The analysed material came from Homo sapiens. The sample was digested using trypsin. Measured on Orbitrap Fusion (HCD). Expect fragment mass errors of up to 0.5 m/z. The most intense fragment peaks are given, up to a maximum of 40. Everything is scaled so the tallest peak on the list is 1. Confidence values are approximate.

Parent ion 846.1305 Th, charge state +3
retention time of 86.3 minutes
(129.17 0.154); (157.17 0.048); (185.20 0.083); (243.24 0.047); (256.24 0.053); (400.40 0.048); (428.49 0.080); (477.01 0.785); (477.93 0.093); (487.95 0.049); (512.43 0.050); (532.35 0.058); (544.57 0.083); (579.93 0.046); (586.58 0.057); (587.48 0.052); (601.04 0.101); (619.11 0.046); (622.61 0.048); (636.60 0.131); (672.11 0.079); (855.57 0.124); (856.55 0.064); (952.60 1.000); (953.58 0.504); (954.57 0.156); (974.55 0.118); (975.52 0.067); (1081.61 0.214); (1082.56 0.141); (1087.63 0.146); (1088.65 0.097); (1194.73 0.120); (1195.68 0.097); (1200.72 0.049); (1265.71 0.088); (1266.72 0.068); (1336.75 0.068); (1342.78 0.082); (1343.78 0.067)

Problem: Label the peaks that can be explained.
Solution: 400.40 = y3 +PKR, 855.57 = y7, 428.49 = y7^2, 952.60 = y8 +P, 477.01 = y8^2, 1081.61 = y9 +E, 1194.73 = y10 +L, 1265.71 = y11 +A, 1336.75 = y12 +A, 512.43 = b5, 974.55 = b9, 487.95 = b9^2, 1087.63 = b10 +I, 544.57 = b10^2, 1200.72 = b11 +L, 601.04 = b11^2, 636.60 = b12^2 +A, 1342.78 = b13 +A, 672.11 = b13^2, 157.17 = y1-18, 856.55 = y7 isotope, 953.58 = y8 isotope, 975.52 = b9 isotope, 1082.56 = y9 isotope, 1088.65 = b10 isotope, 1195.68 = y10 isotope, 1266.72 = y11 isotope, 1343.78 = b13 isotope

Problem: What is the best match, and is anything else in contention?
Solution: GLKNVFDEAILAALEPPETQPKR
Posterior probability: 99%

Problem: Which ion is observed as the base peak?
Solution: At m/z 952.60 the ion is y8, which denotes the last 8 residues (PPETQPKR), charge 1+.

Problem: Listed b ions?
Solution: b5, b9, b10, b11, b12 and b13.

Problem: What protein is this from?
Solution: Isoform 1 of Cell division control protein 42 homolog (CDC42, P60953-1), residues 164 to 186.